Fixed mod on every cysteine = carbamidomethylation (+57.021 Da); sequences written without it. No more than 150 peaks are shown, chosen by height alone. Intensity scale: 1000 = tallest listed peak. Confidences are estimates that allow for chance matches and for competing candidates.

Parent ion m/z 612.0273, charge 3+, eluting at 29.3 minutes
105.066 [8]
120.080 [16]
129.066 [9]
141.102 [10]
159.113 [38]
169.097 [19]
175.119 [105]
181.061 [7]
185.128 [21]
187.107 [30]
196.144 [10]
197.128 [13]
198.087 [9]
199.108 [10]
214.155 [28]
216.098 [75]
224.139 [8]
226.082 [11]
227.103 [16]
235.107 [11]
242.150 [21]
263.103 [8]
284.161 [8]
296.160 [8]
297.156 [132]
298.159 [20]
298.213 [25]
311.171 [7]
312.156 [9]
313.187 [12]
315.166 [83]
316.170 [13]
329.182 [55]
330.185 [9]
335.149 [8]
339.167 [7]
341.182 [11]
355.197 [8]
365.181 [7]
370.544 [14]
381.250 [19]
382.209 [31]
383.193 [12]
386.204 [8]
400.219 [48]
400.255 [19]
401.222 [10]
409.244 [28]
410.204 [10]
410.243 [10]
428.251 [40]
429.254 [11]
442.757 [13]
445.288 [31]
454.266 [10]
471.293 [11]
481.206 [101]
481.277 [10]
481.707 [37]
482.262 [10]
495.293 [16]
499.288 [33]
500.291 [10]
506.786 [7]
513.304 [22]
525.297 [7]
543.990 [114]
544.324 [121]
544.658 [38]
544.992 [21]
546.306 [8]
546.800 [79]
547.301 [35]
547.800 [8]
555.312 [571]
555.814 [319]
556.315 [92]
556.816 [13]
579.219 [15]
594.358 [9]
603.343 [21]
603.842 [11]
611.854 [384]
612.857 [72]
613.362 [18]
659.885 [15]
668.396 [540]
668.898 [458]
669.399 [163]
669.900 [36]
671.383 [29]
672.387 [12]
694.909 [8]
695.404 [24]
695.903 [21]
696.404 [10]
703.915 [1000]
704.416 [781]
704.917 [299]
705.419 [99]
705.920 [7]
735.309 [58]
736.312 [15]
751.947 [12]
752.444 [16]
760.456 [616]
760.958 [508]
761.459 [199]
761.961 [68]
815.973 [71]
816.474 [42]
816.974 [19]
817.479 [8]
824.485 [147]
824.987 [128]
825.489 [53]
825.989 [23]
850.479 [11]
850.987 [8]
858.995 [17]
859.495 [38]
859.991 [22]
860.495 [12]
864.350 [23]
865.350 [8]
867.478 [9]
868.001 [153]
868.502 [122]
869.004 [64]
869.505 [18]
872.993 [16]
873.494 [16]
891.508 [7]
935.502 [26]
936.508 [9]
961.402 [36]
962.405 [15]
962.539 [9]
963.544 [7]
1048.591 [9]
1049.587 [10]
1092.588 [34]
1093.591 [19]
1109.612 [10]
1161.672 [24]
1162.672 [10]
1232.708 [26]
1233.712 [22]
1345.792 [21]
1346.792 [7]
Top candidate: VSQLALLPQGRPEAAKR
ID confidence: 99%
Calculated monoisotopic mass: 1833.0585 Da; Matched intensity: 82%; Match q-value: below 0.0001
Peak labels: 175.12: y1, 445.29: y4, 671.38: y6, 442.76: y8++, 506.79: y9++, 1109.61: y10, 555.31: y10++, 668.40: y12++, 703.92: y13++, 760.46: y14++, 824.49: y15++, 868.00: y16++, 187.11: b2, 315.17: b3, 428.25: b4, 499.29: b5, 867.48: y8-NH3, 1092.59: y10-NH3, 546.31: y10-H2O++, 546.80: y10-NH3++, 603.34: y11-NH3++, 659.89: y12-NH3++, 694.91: y13-H2O++, 751.95: y14-NH3++, 815.97: y15-NH3++, 859.00: y16-H2O++, 859.50: y16-NH3++, 169.10: b2-H2O, 297.16: b3-H2O, 481.28: b5-H2O, 482.26: b5-NH3, 594.36: b6-H2O, 159.11: a2, 400.26: a4, 471.29: a5, 185.13: int(LA), 198.09: int(SQ-H2O), 199.11: int(PE-CO), 214.16: int(QL-CO), 216.10: int(SQ), 227.10: int(PE), 242.15: int(QL), 298.21: int(LAL), 311.17: int(SQL-H2O), 313.19: int(QLA), 329.18: int(SQL), 400.22: int(SQLA), 298.16: b3-H2O M+1, 316.17: b3 M+1, 330.19: int(SQL) M+1, 401.22: int(SQLA) M+1, 429.25: b4 M+1, 500.29: b5 M+1, 547.30: y10-NH3++ M+1, 547.80: y10-NH3++ M+2, 555.81: y10++ M+1, 556.32: y10++ M+2, 556.82: y10++ M+3, 603.84: y11-NH3++ M+1, 668.90: y12++ M+1, 669.40: y12++ M+2, 669.90: y12++ M+3, 672.39: y6 M+1, 704.42: y13++ M+1, 704.92: y13++ M+2, 705.42: y13++ M+3, 752.44: y14-NH3++ M+1, 760.96: y14++ M+1, 761.46: y14++ M+2, 761.96: y14++ M+3, 816.47: y15-NH3++ M+1, 816.97: y15-NH3++ M+2, 817.48: y15-NH3++ M+3, 824.99: y15++ M+1, 825.49: y15++ M+2, 825.99: y15++ M+3, 859.99: y16-NH3++ M+1, 860.50: y16-NH3++ M+2, 868.50: y16++ M+1, 869.00: y16++ M+2, 869.51: y16++ M+3, 1093.59: y10-NH3 M+1
Probably mixed in: FDPEGVDECR, 2+, precursor 612.25. Ions: 263.10: b2, 335.15: y2, 579.22: y4, 735.31: y6, 864.35: y7, 961.40: y8

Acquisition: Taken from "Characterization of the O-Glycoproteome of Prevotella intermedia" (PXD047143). Sample: Prevotella intermedia ATCC 25611 = DSM 20706. Sample details: strain: ATCC 25611. The proteins were cleaved with trypsin. MS/MS acquired on Orbitrap Fusion Lumos.